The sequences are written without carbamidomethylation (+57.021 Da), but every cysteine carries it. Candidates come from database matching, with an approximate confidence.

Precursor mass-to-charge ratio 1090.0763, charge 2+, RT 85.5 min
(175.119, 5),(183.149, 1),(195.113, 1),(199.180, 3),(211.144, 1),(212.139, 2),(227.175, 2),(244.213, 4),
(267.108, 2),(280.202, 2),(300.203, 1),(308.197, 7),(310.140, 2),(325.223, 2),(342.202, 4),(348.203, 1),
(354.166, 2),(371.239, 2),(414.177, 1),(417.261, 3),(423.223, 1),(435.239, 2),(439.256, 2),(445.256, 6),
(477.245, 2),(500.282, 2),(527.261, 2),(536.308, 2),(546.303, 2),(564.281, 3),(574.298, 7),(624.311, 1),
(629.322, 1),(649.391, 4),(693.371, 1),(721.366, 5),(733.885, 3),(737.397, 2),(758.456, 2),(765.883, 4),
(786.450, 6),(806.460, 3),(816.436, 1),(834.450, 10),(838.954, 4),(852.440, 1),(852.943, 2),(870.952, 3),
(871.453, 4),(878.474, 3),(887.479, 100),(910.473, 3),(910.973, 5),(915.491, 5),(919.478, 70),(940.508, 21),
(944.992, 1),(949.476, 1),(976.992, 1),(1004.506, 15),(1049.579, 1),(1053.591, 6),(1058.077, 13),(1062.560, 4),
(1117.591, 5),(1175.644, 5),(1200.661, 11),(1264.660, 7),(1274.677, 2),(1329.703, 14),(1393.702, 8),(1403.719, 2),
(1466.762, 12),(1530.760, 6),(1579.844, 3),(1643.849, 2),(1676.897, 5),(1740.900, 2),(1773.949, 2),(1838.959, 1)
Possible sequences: {"LLDPPLHEFLPTLEELM[Oxidation]R": "almost certain"}
Modifications: oxidation on M17 | Formula: C100H159N23O29S | Precursor error: -0.7 ppm | Explained intensity: 89% | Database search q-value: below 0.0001 | Source protein: Pyruvate, phosphate dikinase (PPDK, P37213) | Protein's organism: Entamoeba histolytica | Measured neutral mass: 2178.138 Da | Residues whose order the peaks leave open: P11-E14, L16-M17
Assignments: y1 (175.119), y3 (435.239), y4 (564.281), y8 (1004.506), y9 (1117.591), y10 (1264.660), y11 (1393.702), y12 (1530.760), y12++ (765.883), y13 (1643.849), y14 (1740.900), y14++ (870.952), y15++ (919.478), y16++ (976.992), b2 (227.175), b3 (342.202), b4 (439.256), b5 (536.308), b6 (649.391), b7 (786.450), b8 (915.491), b9 (1062.560), b10 (1175.644), y3-CH4SO (371.239), y4-CH4SO (500.282), y5-CH4SO (629.322), y8-CH4SO (940.508), y9-CH4SO (1053.591), y10-CH4SO (1200.661), y11-CH4SO (1329.703), y12-CH4SO (1466.762), y12-CH4SO++ (733.885), y13-CH4SO (1579.844), y14-CH4SO (1676.897), y14-CH4SO++ (838.954), y15-CH4SO (1773.949), y15-CH4SO++ (887.479), y15-H2O++ (910.473), y15-NH3++ (910.973), y16-CH4SO++ (944.992), a2 (199.180), a7 (758.456), parent-CH4SO++ (1058.077), internal PPL (308.197), internal DPP (310.140), internal PLH (348.203), internal HEF (414.177), internal LDPP (423.223), internal PPLH (445.256), internal PLHE (477.245), internal LHEF (527.261), internal PPLHE (574.298), internal PLHEF (624.311), internal PPLHEF (721.366), internal PLHEFL (737.397), y14++ isotope (871.453)

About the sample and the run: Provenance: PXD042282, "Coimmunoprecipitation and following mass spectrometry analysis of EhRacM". The material is from Entamoeba histolytica HM-1:IMSS. The sample: strain: HM-1:IMSS; material: trophozoites; genotype: empty vector (pEhEx-HA mock); treatment: DSP crosslinking; medium: BIS medium; extract: anti-HA co-immunoprecipitation eluate. The digestion used trypsin. Acquisition instrument: Orbitrap Fusion Lumos.